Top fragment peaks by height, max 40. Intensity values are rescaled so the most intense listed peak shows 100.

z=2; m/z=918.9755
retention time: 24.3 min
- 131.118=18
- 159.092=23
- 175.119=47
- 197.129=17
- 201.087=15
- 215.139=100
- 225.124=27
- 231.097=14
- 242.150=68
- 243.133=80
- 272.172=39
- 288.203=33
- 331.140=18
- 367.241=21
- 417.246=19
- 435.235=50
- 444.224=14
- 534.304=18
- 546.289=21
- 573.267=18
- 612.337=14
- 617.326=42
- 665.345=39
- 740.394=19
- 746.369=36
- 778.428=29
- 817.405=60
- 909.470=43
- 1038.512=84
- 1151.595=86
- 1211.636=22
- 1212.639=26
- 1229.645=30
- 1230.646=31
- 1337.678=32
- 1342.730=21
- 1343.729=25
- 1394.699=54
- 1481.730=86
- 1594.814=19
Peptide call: EIISGWLEMLMVYPR (0.99)
Formula: C85H133N19O22S2
Intensity explained: 61%
Bond coverage: 13 of 14
Observed mass: 1835.936 Da
Order taken from the database: E1-I2
Labelled peaks: 159.092: immonium W, 175.119: y1, 215.139: a2, 225.124: b2-H2O, 243.133: b2, 272.172: y2, 331.140: internal SGW, 435.235: y3, 444.224: internal ISGW, 534.304: y4, 665.345: y5, 778.428: y6, 909.470: y7, 1038.512: y8, 1151.595: y9, 1337.678: y10, 1394.699: y11, 1481.730: y12, 1594.814: y13

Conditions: Digestion: trypsin. For these spectra the fragmentation method was HCD.